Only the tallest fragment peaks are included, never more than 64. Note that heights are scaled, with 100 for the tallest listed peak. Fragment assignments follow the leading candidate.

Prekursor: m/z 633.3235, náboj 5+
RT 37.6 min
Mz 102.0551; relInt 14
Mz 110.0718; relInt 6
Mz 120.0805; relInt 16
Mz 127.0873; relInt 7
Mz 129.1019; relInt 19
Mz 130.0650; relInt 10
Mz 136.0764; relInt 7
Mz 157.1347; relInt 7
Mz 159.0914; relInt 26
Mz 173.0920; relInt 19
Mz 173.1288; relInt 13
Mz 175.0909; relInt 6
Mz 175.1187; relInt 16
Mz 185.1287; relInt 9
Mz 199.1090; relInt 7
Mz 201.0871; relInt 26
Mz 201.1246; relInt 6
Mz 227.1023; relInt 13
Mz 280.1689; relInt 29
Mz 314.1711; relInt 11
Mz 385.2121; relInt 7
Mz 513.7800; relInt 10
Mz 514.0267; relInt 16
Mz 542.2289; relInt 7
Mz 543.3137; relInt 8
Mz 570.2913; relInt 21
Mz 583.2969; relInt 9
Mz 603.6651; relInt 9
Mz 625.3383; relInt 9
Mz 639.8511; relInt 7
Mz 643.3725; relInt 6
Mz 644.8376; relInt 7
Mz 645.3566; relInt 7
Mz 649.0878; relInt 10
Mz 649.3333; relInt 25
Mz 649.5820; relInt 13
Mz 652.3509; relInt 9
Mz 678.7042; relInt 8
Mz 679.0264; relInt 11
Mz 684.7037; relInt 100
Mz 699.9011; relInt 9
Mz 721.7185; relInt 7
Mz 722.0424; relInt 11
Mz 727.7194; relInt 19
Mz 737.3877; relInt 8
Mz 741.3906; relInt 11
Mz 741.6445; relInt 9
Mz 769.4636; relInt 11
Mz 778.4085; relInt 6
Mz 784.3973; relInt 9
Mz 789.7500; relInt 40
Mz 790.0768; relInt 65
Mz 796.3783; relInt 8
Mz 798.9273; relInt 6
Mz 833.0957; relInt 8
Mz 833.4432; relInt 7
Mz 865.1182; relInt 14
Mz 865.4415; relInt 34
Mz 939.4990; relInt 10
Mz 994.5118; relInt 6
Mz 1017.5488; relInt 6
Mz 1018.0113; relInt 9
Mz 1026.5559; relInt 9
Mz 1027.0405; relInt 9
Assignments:
| m/z | ion |
|---|---|
| 175.1187 | y1 +R |
| 280.1689 | y4^2+ +LRD |
| 652.3509 | y15^3+ |
| 1026.5559 | y16^2+ +P |
| 684.7037 | y16^3+ |
| 727.7194 | y17^3+ +E |
| 789.7500 | y18^3+ +W |
| 865.1182 | y20^3+ +PE |
| 201.0871 | b2 +AE |
| 314.1711 | b3 +L |
| 385.2121 | b4 +A |
| 570.2913 | b6 +AN |
| 796.3783 | b8 +PE |
| 1017.5488 | y16-H2O^2+ |
| 649.3333 | b7-H2O |
| 173.0920 | a2 |
| 157.1347 | internal-LA-CO |
| 185.1287 | internal-LA |
| 199.1090 | internal-PE-CO |
| 227.1023 | internal-PE |
| 542.2289 | internal-PEWE |
| 102.0551 | E immonium |
| 110.0718 | H immonium |
| 120.0805 | F immonium |
| 159.0914 | W immonium |
Call: AELAANPEWEPFVQMQRQHLLDLRDR (prob. 90%)
PTMs: none
Chemical formula: C139H216N42O41S
Explained intensity: 52%
Bond coverage: 10 of 25

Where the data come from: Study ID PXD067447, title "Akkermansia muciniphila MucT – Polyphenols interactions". The sample material stems from Akkermansia muciniphila ATCC BAA-835. Sample conditions: strain: MucT (ATCC BAA-835); material: cells; medium: basal medium; treatment: vehicle control; time: 21 h. The proteins underwent trypsin digestion. The mass spectrometer used was Orbitrap Exploris 480, with HCD as the fragmentation method.